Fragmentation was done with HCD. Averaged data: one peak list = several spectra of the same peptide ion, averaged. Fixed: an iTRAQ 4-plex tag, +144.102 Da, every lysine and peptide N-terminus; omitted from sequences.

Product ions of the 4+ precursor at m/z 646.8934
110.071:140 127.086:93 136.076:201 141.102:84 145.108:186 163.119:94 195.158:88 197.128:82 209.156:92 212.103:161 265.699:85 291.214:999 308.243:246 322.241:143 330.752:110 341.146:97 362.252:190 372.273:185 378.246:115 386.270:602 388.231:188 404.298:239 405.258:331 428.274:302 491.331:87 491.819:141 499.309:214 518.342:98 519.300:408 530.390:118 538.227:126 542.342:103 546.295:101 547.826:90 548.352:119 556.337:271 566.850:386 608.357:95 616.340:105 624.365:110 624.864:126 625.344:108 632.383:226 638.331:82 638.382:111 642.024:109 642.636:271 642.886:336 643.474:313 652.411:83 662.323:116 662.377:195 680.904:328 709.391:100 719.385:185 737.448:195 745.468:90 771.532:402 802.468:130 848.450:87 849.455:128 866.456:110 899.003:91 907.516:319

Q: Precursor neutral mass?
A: 2583.544 Da. Working: subtract the proton mass 1.00728 from the m/z, then multiply by 4.

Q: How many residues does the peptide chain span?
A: A total of 17 residues.

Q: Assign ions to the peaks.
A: 145.108: whole tag; 209.156: b1^2; 212.103: int. PN; 265.699: b2^2; 291.214: y1; 322.241: b3^2; 341.146: int. PNE; 386.270: b4^2; 388.231: y2-NH3; 405.258: y2; 491.819: b6^2; 519.300: y3; 530.390: b2; 547.826: b7-NH3^2; 556.337: b7^2; 566.850: y7^2; 616.340: int. LDKD; 624.365: y8^2; 624.864: y8^2 iso1; 632.383: y4; 642.636: parent-NH3^4; 642.886: parent-NH3^4 iso1; 643.474: b3; 680.904: y9^2; 737.448: y10^2; 745.468: y5; 771.532: b4; 899.003: y13-NH3^2; 907.516: y13^2

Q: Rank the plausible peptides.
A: KLIQPNEILDKDLINNK
Certainty: 99%
Lower-ranked matches: -

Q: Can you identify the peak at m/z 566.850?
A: The ion y7^2 gives the peak at m/z 566.850; it corresponds to the last 7 residues (KDLINNK), charge 2+.